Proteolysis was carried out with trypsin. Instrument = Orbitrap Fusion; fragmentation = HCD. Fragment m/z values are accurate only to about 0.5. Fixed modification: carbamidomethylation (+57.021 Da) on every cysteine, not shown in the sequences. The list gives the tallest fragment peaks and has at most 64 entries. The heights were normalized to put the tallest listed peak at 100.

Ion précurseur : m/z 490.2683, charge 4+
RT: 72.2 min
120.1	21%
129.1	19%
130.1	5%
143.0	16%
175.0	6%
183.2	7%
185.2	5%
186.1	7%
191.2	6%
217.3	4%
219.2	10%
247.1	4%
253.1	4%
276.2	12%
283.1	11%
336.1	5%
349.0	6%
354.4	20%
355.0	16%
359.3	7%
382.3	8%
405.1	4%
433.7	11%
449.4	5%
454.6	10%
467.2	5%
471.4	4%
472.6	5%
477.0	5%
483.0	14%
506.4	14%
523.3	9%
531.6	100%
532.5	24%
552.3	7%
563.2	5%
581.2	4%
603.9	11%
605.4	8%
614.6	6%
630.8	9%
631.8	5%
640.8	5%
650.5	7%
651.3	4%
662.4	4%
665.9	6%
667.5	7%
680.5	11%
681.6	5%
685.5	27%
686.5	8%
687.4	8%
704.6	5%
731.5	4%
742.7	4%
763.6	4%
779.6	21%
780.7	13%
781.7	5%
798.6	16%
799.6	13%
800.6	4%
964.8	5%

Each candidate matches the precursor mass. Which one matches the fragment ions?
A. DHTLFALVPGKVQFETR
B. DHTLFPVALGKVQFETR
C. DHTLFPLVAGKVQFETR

It is A, DHTLFALVPGKVQFETR. How many b and y ions does each candidate match? 18 for A, 14 for B and 14 for C.

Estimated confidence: 0.99
Assigned peaks: 120.1 = Imm-F, 253.1 = b2, 276.2 = y2, 354.4 = b3, 355.0 = y9+++, 454.6 = y7++, 483.0 = y8++, 531.6 = y9++, 552.3 = y4, 581.2 = y10++, 614.6 = b5, 662.4 = y5-H2O, 667.5 = b6-H2O, 680.5 = y5, 681.6 = y5 isotope, 685.5 = b6, 686.5 = b6 isotope, 779.6 = y6, 780.7 = y6 isotope, 798.6 = b7, 964.8 = y8